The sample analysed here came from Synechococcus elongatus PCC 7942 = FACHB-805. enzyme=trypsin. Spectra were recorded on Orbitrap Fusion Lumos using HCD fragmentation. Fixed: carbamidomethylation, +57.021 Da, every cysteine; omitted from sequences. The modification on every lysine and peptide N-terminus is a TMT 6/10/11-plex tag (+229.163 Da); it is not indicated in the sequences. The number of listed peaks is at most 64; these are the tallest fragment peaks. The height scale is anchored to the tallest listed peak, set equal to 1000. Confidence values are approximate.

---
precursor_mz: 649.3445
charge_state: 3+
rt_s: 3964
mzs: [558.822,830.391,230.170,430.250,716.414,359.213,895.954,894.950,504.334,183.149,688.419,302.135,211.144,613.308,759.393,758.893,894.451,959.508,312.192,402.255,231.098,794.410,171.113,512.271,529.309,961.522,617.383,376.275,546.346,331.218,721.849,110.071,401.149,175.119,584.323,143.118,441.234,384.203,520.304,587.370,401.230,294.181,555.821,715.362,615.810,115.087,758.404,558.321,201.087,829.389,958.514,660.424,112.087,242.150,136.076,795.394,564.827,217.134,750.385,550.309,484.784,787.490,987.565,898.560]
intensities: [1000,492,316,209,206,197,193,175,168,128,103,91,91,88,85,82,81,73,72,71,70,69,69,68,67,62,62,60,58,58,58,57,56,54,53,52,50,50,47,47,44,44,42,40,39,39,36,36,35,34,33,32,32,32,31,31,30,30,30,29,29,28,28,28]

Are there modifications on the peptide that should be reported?
No, nothing to report.

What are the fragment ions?
376.275 → y1
504.334 → y2
716.414 → y4
558.822 → y7(2+)
758.893 → y11(2+)
794.410 → y12(2+)
359.213 → b1
430.250 → b2
584.323 → b4
715.362 → b5
830.391 → b6
615.810 → b9(2+)
721.849 → b11(2+)
550.309 → y7-NH3(2+)
750.385 → y11-NH3(2+)
331.218 → a1
402.255 → a2
401.149 → internal PGMD
401.230 → internal PFR
613.308 → internal PFRPD
112.087 → imm(R-NH3)
230.170 → whole tag
759.393 → y11(2+) M+1

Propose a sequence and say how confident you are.
EAPGMDPFRPDQK (secure)

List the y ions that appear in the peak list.
y1, y2, y4, y7, y11 and y12.

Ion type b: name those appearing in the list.
b1, b2, b4, b5, b6, b9 and b11.

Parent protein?
Probable zeta-carotene desaturase (zds, Q31N27), residues 426 to 438; the same sequence is also encoded elsewhere (other genes: 1).

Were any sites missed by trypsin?
No site was missed.